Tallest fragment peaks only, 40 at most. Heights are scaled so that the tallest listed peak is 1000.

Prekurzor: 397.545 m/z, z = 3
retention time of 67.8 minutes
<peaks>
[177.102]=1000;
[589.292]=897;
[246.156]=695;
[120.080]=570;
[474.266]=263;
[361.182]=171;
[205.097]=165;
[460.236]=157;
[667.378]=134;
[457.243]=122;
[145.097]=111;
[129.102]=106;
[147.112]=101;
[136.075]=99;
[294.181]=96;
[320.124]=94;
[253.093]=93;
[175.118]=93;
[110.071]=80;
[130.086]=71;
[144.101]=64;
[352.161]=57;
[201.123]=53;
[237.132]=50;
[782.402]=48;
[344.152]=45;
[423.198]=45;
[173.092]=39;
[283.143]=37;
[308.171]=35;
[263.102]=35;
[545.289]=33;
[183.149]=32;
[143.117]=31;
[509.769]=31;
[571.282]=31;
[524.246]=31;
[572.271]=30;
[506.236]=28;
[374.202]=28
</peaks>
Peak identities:
imm. H	110.071
imm. F	120.080
y1-H2O	129.102
y1-NH3	130.086
imm. Y	136.075
a2	145.097
y1	147.112
b2	173.092
y2	294.181
int AVH	308.171
int VHD	352.161
int AVHD	423.198
y3	457.243
y7²⁺	460.236
b5-H2O	506.236
y8²⁺	509.769
b5	524.246
y9²⁺	545.289
y5	667.378
y6	782.402
Sequence: TAVHDPIYFK, secure
Molecular formula: C57H83N13O15
Monoisotopic mass: 1189.6132 Da
Explained intensity: 34%
Bonds covered: 8 of 9
Order not fixed by the main ion series: P6-I7

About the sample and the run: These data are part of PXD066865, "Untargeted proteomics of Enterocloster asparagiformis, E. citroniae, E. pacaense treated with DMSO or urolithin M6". Sample conditions: material: cell lysate; treatment: vehicle (DMSO); time: 4 h. Proteins were proteolysed with trypsin. MS instrument: Orbitrap Fusion.